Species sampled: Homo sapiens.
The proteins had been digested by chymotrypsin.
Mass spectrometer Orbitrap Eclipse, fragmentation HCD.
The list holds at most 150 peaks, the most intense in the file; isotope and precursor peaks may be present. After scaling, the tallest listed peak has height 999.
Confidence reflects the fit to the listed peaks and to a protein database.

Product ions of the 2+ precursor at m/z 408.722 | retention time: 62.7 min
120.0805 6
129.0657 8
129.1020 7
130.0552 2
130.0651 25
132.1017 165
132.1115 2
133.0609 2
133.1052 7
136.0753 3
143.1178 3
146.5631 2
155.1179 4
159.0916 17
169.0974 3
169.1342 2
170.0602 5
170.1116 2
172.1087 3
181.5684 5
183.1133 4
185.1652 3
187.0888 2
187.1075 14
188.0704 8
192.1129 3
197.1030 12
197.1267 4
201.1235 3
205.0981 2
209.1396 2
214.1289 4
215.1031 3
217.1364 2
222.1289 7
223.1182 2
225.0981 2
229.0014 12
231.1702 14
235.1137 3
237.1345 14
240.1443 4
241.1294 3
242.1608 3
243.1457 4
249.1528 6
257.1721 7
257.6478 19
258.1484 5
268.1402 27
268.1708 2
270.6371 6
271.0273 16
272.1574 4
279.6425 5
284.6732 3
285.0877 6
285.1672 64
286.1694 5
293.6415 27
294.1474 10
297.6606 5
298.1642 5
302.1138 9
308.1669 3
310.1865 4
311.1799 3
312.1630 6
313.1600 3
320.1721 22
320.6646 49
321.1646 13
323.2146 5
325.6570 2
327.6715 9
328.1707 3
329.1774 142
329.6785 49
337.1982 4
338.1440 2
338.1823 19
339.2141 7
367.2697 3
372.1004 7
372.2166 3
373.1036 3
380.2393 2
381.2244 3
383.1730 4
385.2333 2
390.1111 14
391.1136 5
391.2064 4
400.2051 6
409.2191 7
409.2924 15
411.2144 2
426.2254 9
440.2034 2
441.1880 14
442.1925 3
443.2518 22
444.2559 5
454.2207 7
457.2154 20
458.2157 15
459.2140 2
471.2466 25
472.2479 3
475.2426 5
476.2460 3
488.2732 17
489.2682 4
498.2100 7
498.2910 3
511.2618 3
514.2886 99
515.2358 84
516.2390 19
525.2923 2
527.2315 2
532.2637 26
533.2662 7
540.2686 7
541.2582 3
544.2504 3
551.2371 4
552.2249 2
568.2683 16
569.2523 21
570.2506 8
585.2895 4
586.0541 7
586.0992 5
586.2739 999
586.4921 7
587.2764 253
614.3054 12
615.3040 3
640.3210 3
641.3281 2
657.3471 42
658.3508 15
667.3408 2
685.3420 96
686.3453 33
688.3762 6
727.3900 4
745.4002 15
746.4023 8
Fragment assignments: [(132.1017, "y1"), (231.1702, "y2"), (688.3762, "y5"), (745.4002, "y6"), (129.0657, "b2"), (285.1672, "b3"), (471.2466, "b4"), (586.2739, "b5"), (293.6415, "b5++"), (685.3420, "b6"), (727.3900, "y6-H2O"), (268.1402, "b3-NH3"), (454.2207, "b4-NH3"), (568.2683, "b5-H2O"), (569.2523, "b5-NH3"), (257.1721, "a3"), (443.2518, "a4"), (657.3471, "a6"), (400.2051, "p-NH3++"), (187.1075, "DV-CO internal"), (214.1289, "GR internal"), (215.1031, "DV internal"), (302.1138, "WD internal"), (458.2157, "RWD internal"), (515.2358, "GRWD internal"), (159.0916, "Imm-W"), (133.1052, "y1 iso1"), (286.1694, "b3 iso1"), (444.2559, "a4 iso1"), (472.2479, "b4 iso1"), (516.2390, "GRWD internal iso1"), (570.2506, "b5-NH3 iso1"), (587.2764, "b5 iso1"), (658.3508, "a6 iso1"), (686.3453, "b6 iso1"), (746.4023, "y6 iso1")]
Interpretation: AGRWDVL (prob. 0.99)
Chemical formula: C37H57N11O10; Monoisotopic mass: 815.4290 Da; Matched intensity: 68%; Bonds covered: 6 of 6; Observed mass: 815.429 Da